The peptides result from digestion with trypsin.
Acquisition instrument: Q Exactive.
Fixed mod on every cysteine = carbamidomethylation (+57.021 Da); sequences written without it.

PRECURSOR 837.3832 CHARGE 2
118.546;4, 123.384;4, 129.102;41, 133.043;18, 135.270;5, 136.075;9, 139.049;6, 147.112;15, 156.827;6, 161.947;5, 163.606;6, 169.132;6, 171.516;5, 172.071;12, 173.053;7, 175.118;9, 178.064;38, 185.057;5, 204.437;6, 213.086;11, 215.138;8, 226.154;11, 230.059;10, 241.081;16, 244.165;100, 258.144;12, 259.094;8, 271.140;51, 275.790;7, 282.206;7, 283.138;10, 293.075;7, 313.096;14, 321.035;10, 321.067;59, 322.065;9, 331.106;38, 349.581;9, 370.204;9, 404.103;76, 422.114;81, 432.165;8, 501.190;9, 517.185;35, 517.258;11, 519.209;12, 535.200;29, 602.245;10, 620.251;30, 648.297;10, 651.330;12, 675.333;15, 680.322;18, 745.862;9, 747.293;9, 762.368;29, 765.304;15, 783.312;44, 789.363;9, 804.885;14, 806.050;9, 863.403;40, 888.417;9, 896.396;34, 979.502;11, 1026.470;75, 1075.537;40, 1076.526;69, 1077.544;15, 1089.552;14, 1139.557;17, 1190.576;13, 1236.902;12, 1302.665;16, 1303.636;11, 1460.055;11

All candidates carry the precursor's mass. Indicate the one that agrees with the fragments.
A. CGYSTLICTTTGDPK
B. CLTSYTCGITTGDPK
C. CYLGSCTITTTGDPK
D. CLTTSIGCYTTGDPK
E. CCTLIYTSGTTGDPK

CCTLIYTSGTTGDPK, listed as E. Matching the b and y ions to the spectrum gives 3 for A, 3 for B, 3 for C, 3 for D and 11 for E.

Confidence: near certain
Assigned peaks: y2 (244.165), b3 (422.114), b3-H2O (404.103), y10 (1026.470), b2 (321.067), y1-H2O (129.102), y9 (863.403), b4-H2O (517.185), b4 (535.200), y8 (762.368), a1 (133.043), y11 (1139.557), y1 (147.112), y7 (675.333), y5 (517.258), int DP (213.086), y2-H2O (226.154), Y immonium (136.075), int TL (215.138), int GD (173.053), a2 (293.075)